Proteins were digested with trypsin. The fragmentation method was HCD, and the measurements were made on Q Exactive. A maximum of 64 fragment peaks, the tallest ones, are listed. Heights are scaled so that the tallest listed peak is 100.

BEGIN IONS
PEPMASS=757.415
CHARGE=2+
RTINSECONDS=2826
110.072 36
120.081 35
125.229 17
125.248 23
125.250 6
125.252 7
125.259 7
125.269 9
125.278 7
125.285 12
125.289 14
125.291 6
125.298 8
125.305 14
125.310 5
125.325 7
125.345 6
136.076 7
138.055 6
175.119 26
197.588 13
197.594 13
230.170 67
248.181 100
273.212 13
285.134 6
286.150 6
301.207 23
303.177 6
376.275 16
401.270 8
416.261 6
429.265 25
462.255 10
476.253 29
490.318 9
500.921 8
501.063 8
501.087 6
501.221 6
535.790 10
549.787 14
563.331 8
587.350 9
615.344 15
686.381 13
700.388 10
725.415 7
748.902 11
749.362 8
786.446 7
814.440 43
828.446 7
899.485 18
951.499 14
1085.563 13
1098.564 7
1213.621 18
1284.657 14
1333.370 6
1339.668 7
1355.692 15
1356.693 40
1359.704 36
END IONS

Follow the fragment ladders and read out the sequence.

For precursor m/z 757.415 and charge 2+: neutral mass 1512.815 Da.

y series read C-terminus first; origin at water plus a proton (19.018):
y1 175.119: +156.101 = R
y2 303.177: +128.058 = Q
y3 416.261: +113.084 = L/I
y4 563.331: +147.070 = F
y5 700.388: +137.057 = H
y6 828.446: +128.058 = Q
y7 899.485: +71.039 = A
y8 1085.563: +186.078 = W
y9 1213.621: +128.058 = Q
How far from the last y ion to MH+? 300.20 = A with the terminal +229.16

b series, read from the N-terminus, beginning at a proton (1.007):
b1 301.207: +300.200 = A with the terminal +229.16
b2 429.265: +128.058 = Q
b3 615.344: +186.079 = W
b4 686.381: +71.037 = A
b5 814.440: +128.059 = Q
b6 951.499: +137.059 = H
b7 1098.564: +147.065 = F
Delta mass, final b ion to full peptide (MH+ minus water): 397.25 = a stretch that the mass alone does not identify

Matched peptide: (tmt)-AQWAQHFIQR. Calculated mass: 1512.815 Da. Telling L from I takes more than these masses.

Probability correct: 0.99
Fragment annotation: 175.119 is y1 | 303.177 is y2 | 416.261 is y3 | 563.331 is y4 | 700.388 is y5 | 828.446 is y6 | 899.485 is y7 | 1085.563 is y8 | 1213.621 is y9 | 301.207 is b1 | 429.265 is b2 | 615.344 is b3 | 686.381 is b4 | 814.440 is b5 | 951.499 is b6 | 476.253 is b6^2 | 1098.564 is b7 | 549.787 is b7^2 | 286.150 is y2-17 | 273.212 is a1 | 401.270 is a2 | 587.350 is a3 | 786.446 is a5 | 748.902 is p-17^2 | 285.134 is internal HF | 110.072 is Imm-H | 120.081 is Imm-F | 230.170 is whole tag